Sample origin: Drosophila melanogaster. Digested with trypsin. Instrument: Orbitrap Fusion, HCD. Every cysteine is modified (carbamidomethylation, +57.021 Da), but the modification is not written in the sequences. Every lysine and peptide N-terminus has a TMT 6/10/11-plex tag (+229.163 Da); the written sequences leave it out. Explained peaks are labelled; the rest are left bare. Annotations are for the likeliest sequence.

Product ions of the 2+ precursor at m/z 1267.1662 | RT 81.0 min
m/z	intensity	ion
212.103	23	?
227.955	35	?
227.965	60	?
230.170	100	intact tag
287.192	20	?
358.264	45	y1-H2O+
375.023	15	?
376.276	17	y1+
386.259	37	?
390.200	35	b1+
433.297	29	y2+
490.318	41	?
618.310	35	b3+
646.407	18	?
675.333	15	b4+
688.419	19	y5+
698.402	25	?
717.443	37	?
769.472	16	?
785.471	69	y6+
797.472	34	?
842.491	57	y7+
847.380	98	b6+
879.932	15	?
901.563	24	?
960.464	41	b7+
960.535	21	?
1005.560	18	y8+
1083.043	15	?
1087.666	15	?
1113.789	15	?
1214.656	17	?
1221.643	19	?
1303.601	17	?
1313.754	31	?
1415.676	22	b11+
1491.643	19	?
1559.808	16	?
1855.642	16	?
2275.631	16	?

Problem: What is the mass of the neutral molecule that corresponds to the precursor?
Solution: 2532.318 Da, where the mass equals 2 times (m/z − 1.00728).

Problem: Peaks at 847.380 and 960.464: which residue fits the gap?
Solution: Delta = 113.084; match: leucine or isoleucine (L/I) (residue mass 113.084).

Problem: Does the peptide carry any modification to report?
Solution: No, there is none to report.

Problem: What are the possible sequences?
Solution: CVEGGDLPNMLLYGPPGTGK
ID confidence: 98%

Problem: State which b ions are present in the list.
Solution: b1, b3, b4, b6, b7 and b11.